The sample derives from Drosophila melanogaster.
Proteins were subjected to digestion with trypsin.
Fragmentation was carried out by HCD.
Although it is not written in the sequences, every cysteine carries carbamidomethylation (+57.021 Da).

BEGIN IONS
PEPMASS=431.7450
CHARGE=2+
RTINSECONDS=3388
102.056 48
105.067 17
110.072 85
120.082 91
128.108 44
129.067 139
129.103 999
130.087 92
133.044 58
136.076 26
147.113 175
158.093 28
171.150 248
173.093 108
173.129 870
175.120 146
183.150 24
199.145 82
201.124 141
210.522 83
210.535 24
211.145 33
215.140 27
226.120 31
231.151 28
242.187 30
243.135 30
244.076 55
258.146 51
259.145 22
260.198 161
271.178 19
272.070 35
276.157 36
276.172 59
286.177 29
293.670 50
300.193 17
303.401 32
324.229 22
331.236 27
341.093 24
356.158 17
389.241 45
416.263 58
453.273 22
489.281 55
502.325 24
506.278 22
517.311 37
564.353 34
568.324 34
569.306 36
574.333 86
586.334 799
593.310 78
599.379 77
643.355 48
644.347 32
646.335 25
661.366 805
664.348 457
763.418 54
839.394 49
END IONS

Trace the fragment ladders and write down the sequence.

The uncharged mass of the precursor at m/z 431.7450 (2+) is 861.475 Da.

Here is the y series, read from the C-terminus and starting from water plus a proton (19.018):
y1 175.120: +156.102 = R
y? 506.278: +331.158 = a gap, left open
y? 593.310: +87.032 = S
y? 664.348: +71.038 = A
y? 763.418: +99.070 = V
Last y ion to whole peptide (MH+): 99.06 = V

Result: VVAS{331.158}R, incomplete where a mass is shown.

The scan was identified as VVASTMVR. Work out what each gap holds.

The gap of 331.158 is TMV, calculated 331.157.
The peptide's calculated mass is 861.474 Da.

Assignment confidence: 0.98
Matched peaks:
mz,ion
158.093,y1-NH3
171.150,a2
175.120,y1
199.145,b2
242.187,a3
506.278,y4
593.310,y5
646.335,y6-H2O
664.348,y6
763.418,y7